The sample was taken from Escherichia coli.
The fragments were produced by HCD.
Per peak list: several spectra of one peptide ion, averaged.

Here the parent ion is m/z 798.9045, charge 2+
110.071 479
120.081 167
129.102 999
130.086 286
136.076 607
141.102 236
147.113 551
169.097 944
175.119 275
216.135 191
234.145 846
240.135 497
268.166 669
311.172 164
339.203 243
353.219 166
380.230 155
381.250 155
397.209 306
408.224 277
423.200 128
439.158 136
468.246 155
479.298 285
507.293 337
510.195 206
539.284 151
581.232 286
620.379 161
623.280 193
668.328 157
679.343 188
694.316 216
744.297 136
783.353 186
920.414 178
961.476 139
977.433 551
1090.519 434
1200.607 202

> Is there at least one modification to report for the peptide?
Yes. Present: cyclisation to pyroglutamate on E1.

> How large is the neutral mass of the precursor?
The calculation (m/z − 1.00728) × 2 returns 1595.794 Da.

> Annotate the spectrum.
147.113: y1 +K
234.145: y2 +S
397.209: y3 +Y
468.246: y4 +A
539.284: y5 +A
668.328: y6 +E
783.353: y7 +D
920.414: y8 +H
977.433: y9 +G
1090.519: y10 +L
679.343: y13 2+ +PAV
240.135: b2 +E[-18.0106]K
408.224: b4 +PA
507.293: b5 +V
620.379: b6 +L
339.203: b7 2+ +G
1200.607: b12
129.102: y1-H2O
130.086: y1-NH3
216.135: y2-H2O
380.230: a4
479.298: a5
141.102: internal PA-CO
169.097: internal PA
268.166: internal PAV
381.250: internal PAVL
423.200: internal LGHD
439.158: internal GHDE
110.071: imm H
136.076: imm Y

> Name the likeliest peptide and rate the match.
E[-18.0106]KPAVLGHDEAAYSK, secure, 99%

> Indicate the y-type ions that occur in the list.
y1, y2, y3, y4, y5, y6, y7, y8, y9, y10 and y13.

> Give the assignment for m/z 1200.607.
Peak m/z 1200.607 -> b12: the first 12 residues (EKPAVLGHDEAA), charge 1+.

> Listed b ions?
b2, b4, b5, b6, b7 and b12.

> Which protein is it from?
Peptidoglycan-associated lipoprotein (pal, P0A912), residues 151 to 165.